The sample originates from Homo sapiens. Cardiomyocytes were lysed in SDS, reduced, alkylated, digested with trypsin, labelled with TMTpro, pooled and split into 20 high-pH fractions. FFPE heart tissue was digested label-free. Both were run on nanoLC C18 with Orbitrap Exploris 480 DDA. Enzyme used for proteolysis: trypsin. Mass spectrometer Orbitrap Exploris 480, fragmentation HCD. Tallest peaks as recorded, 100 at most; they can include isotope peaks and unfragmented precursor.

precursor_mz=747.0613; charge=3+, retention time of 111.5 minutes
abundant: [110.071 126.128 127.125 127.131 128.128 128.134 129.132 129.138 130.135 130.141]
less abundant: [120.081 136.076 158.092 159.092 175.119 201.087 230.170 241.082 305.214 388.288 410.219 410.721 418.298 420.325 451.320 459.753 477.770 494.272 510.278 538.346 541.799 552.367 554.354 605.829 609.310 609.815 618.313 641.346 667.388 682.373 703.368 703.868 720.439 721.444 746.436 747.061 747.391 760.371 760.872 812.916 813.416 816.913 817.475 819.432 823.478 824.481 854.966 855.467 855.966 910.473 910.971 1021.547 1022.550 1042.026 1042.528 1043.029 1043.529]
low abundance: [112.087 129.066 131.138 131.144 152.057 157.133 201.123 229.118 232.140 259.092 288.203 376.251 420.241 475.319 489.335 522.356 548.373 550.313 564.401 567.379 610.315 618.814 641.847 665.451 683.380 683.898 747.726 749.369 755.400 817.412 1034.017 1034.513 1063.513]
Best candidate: (+304.21)-DVEREGLDWDLIYVGR
Assignment confidence: 99%
PTMs: a TMTpro tag on the N-terminus; Elemental formula: C94[13C]7H156N24[15N]2O31; Calculated mass: 2238.1605 Da; Measured neutral mass: 2238.162 Da; Order not shown by the fragments: V2-D8, W9-D10, Y13-V14
Fragment ions:
Imm-R-NH3: 112.09
tag reporter: 126.13
tag reporter: 127.13
tag reporter: 127.13
tag reporter: 128.13
tag reporter: 128.13
tag reporter: 129.13
tag reporter: 129.14
tag reporter: 130.14
tag reporter: 130.14
tag reporter: 131.14
tag reporter: 131.14
Imm-Y: 136.08
y1-NH3: 158.09
Imm-W: 159.09
y1: 175.12
y2: 232.14
tag ion: 305.21
b1: 420.24
y4: 494.27
y6: 720.44
y6 13C: 721.44
parent³⁺: 747.06
parent³⁺ 13C: 747.39
parent³⁺ 13C2: 747.73
b10²⁺: 760.37
b10²⁺ 13C: 760.87
b11²⁺: 816.91
b11²⁺ 13C: 817.41
y15²⁺: 910.47
y15²⁺ 13C: 910.97
y8: 1021.55
y8 13C: 1022.55